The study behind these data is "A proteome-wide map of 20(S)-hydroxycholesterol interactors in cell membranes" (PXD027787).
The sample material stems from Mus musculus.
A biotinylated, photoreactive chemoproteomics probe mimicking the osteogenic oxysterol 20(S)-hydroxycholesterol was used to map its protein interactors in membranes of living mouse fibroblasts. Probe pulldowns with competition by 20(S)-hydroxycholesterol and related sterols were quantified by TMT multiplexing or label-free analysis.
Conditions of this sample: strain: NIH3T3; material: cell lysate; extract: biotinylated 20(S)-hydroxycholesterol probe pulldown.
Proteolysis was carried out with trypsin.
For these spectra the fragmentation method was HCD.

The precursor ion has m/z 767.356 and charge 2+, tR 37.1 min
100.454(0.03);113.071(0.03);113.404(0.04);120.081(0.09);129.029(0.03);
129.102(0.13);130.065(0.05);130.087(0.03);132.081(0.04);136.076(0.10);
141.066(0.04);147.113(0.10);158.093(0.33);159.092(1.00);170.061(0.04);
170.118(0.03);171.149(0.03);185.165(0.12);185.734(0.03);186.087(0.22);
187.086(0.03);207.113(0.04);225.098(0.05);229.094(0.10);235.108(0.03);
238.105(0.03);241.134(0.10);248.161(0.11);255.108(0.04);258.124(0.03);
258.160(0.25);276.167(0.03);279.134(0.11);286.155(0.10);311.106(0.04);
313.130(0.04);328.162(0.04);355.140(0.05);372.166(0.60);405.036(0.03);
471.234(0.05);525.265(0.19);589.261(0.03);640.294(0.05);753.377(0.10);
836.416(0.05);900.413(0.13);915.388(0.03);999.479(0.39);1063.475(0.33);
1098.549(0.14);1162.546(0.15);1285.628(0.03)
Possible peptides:
1) NAWVYM(+15.99)LDNYTK | 99%
Modifications: oxidation on M6; Backbone bonds with an ion: 9 of 11; Source protein: Methylsterol monooxygenase 1 (Msmo1, Q9CRA4); Measured neutral mass: 1532.697 Da
Annotation:
147.113: y1
248.161: y2
525.265: y4
640.294: y5
753.377: y6
900.413: y7
1063.475: y8
1162.546: y9
186.087: b2
372.166: b3
471.234: b4
129.102: y1-H2O
130.087: y1-NH3
836.416: y7-CH4SO
999.479: y8-CH4SO
1098.549: y9-CH4SO
355.140: b3-NH3
158.093: a2
258.124: int. AW
258.160: int. WV-CO
286.155: int. WV
311.106: int. YM(+15.99)
136.076: Y immonium
159.092: W immonium